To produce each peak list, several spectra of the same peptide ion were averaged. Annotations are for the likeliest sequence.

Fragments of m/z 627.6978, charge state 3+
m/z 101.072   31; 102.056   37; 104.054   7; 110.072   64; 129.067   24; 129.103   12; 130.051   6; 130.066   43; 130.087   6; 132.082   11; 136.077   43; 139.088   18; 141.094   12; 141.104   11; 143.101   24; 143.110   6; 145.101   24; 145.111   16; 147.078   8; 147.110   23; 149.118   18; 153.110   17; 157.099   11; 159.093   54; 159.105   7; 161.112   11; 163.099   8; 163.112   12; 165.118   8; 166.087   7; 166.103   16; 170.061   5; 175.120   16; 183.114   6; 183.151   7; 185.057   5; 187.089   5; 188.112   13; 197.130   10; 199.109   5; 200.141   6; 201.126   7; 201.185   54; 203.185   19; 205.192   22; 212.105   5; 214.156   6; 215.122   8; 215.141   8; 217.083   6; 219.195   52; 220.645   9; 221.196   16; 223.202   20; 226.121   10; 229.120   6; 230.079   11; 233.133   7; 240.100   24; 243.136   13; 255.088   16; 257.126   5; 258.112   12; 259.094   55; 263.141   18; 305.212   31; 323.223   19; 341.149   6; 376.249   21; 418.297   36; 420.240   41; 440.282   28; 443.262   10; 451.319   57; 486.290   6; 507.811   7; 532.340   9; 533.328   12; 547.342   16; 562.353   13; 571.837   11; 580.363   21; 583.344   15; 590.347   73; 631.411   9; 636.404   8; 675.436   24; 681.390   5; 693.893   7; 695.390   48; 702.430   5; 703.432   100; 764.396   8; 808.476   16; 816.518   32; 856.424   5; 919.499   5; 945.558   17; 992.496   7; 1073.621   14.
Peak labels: 451.319 (y1 +K[iTRAQ8plex]), 580.363 (y2 +E), 695.390 (y3 +D), 808.476 (y4 +I), 420.240 (b1 +[iTRAQ8plex]-D), 533.328 (b2 +L), 590.347 (b3 +G), 703.432 (b4 +L), 816.518 (b5 +I), 945.558 (b6 +E), 1073.621 (b7 +Q), 919.499 (y5-NH3), 562.353 (a3), 675.436 (a4), 101.072 (imm(Q)), 102.056 (imm(E)), 305.212 (whole tag)
Peptide matches:
#1 [iTRAQ8plex]-DLGLIEQIDEK[iTRAQ8plex] - 99%
Molecular formula: C69[13C]14H141N19[15N]2O27
Share of listed intensity explained: 31%
Cleavages seen: 10 of 10
Source protein: 3-ketoacyl-CoA thiolase FadA (fadA, P21151)
Position in protein: 321-331
Taxon: Escherichia coli

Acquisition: The sample is from Escherichia coli. Fragment ions were generated by HCD.